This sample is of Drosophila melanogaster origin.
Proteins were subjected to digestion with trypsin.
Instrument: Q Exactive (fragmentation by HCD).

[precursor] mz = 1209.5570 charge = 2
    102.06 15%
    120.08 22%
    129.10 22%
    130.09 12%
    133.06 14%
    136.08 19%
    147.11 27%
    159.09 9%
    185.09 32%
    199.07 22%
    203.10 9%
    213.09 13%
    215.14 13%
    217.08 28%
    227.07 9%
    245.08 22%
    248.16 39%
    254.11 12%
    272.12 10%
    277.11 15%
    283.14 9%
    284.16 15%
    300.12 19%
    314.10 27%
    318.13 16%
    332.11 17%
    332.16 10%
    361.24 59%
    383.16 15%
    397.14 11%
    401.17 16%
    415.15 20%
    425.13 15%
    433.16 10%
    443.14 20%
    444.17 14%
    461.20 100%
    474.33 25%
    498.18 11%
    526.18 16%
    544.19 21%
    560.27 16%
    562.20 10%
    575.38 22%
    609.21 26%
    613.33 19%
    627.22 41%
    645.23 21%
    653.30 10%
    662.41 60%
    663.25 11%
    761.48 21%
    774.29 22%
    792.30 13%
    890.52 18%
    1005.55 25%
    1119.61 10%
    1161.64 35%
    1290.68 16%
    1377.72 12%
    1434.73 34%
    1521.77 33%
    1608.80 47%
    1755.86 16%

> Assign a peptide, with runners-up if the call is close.
EDSETTFSSGSEGVDEVSTILTK
Match probability: 0.99

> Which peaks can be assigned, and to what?
102.06 (a1), 120.08 (F immonium), 129.10 (y1-18), 130.09 (y1-17), 147.11 (y1), 185.09 (internal TT-18), 203.10 (internal TT), 215.14 (internal TI), 217.08 (a2), 227.07 (b2-18), 245.08 (b2), 248.16 (y2), 272.12 (internal GVD), 300.12 (internal SET-18), 314.10 (b3-18), 318.13 (internal SET), 332.11 (b3), 361.24 (y3), 401.17 (internal EGVD), 433.16 (internal DSET), 443.14 (b4-18), 474.33 (y4), 544.19 (b5-18), 562.20 (b5), 575.38 (y5), 645.23 (b6-18), 662.41 (y6), 663.25 (b6), 761.48 (y7), 792.30 (b7-18), 890.52 (y8), 1005.55 (y9), 1161.64 (y11), 1290.68 (y12), 1434.73 (y14), 1521.77 (y15), 1608.80 (y16), 1755.86 (y17)

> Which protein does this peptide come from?
RH03791p (CG4887, Q8SZM4), residues 366 to 388 (other genes whose proteins hold it: 1).

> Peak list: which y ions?
y1, y2, y3, y4, y5, y6, y7, y8, y9, y11, y12, y14, y15, y16 and y17.